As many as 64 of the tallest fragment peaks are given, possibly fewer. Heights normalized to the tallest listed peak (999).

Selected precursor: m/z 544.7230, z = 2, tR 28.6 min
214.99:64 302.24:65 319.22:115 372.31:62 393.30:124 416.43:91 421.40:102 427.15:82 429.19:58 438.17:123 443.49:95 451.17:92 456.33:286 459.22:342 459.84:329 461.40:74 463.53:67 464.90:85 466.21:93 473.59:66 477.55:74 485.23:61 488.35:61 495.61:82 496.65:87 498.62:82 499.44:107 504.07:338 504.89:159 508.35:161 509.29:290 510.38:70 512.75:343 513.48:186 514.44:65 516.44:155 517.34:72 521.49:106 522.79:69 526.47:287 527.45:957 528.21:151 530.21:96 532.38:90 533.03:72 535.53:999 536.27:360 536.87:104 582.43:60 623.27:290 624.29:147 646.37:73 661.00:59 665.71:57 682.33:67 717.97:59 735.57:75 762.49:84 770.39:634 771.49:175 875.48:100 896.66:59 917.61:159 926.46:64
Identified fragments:
393.30	y3 +VM(+15.99)K
508.35	y4 +D
623.27	y5 +D
770.39	y6 +F
459.22	y7 2+ +M(+15.99)
516.44	y8 2+ +N
319.22	b3 +GNM(+15.99)
466.21	b4 +F
302.24	b3-NH3
535.53	precursor-H2O 2+
624.29	y5 isotope
771.49	y6 isotope
Sequence: GNM(+15.99)FDDVM(+15.99)K (prob. 99%)
Elemental formula: C44H69N11O17S2
Calculated monoisotopic mass: 1087.4314 Da
Mass error: +0.0 ppm
Observed mass: 1087.431 Da
Stretches of unproven order: V7-K9

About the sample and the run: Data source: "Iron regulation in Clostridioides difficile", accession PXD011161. Source organism: Clostridioides difficile 050-P50-2011. The sample: material: cells (cytoplasmic proteome); genotype: wild type; treatment: high iron; dose: 15 µM iron; time: exponential growth phase; medium: Clostridium difficile minimal medium (CDMM). Digestion of the proteins employed trypsin. The measurements used LTQ Orbitrap Elite as the mass spectrometer and CID for fragmentation. Low-resolution MS/MS; allow 0.5 m/z on fragment masses.